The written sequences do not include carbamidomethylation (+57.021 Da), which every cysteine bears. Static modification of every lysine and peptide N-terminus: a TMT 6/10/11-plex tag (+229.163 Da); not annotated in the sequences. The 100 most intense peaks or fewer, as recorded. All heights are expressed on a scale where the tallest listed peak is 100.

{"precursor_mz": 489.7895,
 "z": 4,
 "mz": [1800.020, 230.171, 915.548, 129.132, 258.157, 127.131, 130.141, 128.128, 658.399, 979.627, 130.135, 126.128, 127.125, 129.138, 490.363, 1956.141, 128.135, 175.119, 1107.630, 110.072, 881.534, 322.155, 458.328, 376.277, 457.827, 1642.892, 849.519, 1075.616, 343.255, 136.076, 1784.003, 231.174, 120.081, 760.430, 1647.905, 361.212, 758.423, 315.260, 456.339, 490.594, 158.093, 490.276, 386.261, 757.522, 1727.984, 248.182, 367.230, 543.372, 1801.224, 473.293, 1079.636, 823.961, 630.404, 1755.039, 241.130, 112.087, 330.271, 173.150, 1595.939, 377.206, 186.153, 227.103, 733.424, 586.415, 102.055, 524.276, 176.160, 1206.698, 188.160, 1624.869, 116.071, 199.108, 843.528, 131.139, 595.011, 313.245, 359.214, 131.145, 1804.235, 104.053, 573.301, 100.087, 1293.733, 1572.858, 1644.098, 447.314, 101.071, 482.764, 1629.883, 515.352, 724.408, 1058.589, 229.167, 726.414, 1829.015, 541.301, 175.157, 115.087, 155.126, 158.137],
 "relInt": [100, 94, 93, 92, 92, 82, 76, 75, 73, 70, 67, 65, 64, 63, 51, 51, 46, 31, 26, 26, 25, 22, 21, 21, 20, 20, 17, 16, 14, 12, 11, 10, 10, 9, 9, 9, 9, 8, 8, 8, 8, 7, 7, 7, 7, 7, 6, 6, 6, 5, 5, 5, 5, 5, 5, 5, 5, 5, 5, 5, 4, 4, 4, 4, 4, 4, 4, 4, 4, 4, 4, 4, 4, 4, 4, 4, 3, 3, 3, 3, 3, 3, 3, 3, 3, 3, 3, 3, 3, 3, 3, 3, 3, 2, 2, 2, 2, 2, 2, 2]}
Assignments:
* 102.055 = Imm-E
* 104.053 = Imm-M
* 112.087 = Imm-R-17
* 126.128 = tag reporter
* 127.125 = tag reporter
* 127.131 = tag reporter
* 128.128 = tag reporter
* 128.135 = tag reporter
* 129.132 = tag reporter
* 129.138 = tag reporter
* 130.135 = tag reporter
* 130.141 = tag reporter
* 131.139 = tag reporter
* 131.145 = tag reporter
* 136.076 = Imm-Y
* 158.093 = y1-17
* 175.119 = y1
* 230.171 = cleaved tag
* 231.174 = cleaved tag iso1
* 359.214 = y7^3
* 361.212 = b1
* 515.352 = y2-17
* 524.276 = b2
* 733.424 = y4-17
* 849.519 = y5
* 881.534 = b3
* 1058.589 = y7-17
* 1075.616 = y7
* 1079.636 = a5
* 1107.630 = b5
* 1206.698 = b6
* 1293.733 = b7
* 1595.939 = y9
* 1956.141 = precursor
Sequence: MYKPEVSMKR (firm, 99%)
Modified residues: only the fixed ones; Chemical formula: C79[13C]12H153N18[15N]3O21S2; Precursor error: -0.8 ppm; Intensity explained: 53%; Backbone bonds with an ion: 7 of 9; Neutral mass: 1955.129 Da

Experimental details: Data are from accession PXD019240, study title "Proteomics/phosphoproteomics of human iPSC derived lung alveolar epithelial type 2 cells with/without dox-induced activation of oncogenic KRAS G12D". Source species: Homo sapiens. Experimental condition: strain: iPSC line with NKX2-1 GFP and SFTPC tdTomato reporters; material: iPSC-derived alveolar epithelial type 2 cells; genotype: doxycycline-inducible KRAS G12D in AAVS1; extract: whole proteome; tmt mix: doxycycline vs vehicle. Proteins were proteolysed with trypsin. Acquisition was done on Q Exactive HF-X. The peak lists were processed by MaxQuant, which moves fragments of known charge to their 1+ m/z.